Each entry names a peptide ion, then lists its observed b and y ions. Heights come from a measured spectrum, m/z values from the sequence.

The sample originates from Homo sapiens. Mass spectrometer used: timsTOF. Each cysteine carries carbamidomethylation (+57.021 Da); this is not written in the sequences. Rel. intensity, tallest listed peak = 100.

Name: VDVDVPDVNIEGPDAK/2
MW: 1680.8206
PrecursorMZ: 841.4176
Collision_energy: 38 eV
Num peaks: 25
215.103 9 b2
218.150 3 y2
314.171 24 b3
429.198 100 b4
430.230 5 y4
487.251 14 y5
528.266 83 b5
616.294 11 y6
625.319 6 b6
729.378 5 y7
740.346 3 b7
839.415 5 b8
843.421 8 y8
942.489 3 y9
953.457 2 b9
1057.516 2 y10
1066.542 7 b10
1154.569 84 y11
1195.584 2 b11
1252.606 1 b12
1253.637 6 y12
1368.664 7 y13
1464.685 2 b14
1467.733 3 y14
1535.722 1 b15

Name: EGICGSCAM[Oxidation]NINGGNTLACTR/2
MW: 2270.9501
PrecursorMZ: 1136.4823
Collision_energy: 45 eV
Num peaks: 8
276.167 100 y2
436.197 78 y3
507.234 60 y4
764.270 46 b7
835.307 31 b8
892.431 33 y8
1096.386 51 b10
1209.470 57 b11

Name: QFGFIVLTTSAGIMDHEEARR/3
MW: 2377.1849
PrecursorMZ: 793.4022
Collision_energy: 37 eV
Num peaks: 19
276.134 28 b2
333.156 53 b3
399.204 95 y6²⁺
402.257 41 y3
480.224 100 b4
578.780 46 y9²⁺
593.308 23 b5
607.291 96 y10²⁺
642.809 64 y11²⁺
692.377 21 b6
787.373 60 y14²⁺
843.915 96 y15²⁺
893.449 68 y16²⁺
949.991 57 y17²⁺
1023.525 59 y18²⁺
1024.493 61 b19²⁺
1052.036 19 y19²⁺
1125.570 50 y20²⁺
1284.611 57 y11

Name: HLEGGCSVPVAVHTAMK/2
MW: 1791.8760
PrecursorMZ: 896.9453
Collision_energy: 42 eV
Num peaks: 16
251.150 51 b2
349.190 81 y3
450.238 100 y4
494.236 59 b5
587.297 44 y5
654.266 67 b6
686.365 41 y6
757.403 26 y7
840.367 48 b8
953.524 21 y9
1036.488 30 b10
1206.594 27 b12
1343.652 23 b13
1356.676 53 y13
1413.698 29 y14
1542.740 25 y15

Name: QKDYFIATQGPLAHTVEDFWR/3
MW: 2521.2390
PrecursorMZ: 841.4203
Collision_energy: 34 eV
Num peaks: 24
312.150 43 y4²⁺
372.188 42 b3
545.259 58 y8²⁺
580.778 22 y9²⁺
623.294 42 y4
682.320 30 b5
685.846 27 y11²⁺
714.357 34 y12²⁺
717.375 36 b13²⁺
752.336 38 y5
778.386 30 y13²⁺
836.428 61 b15²⁺
851.405 27 y6
864.429 34 y15²⁺
920.971 44 y16²⁺
952.452 20 y7
994.505 62 y17²⁺
1076.036 48 y18²⁺
1081.531 32 b19²⁺
1089.511 25 y8
1095.547 31 b9
1133.550 100 y19²⁺
1152.568 21 b10
1174.571 46 b20²⁺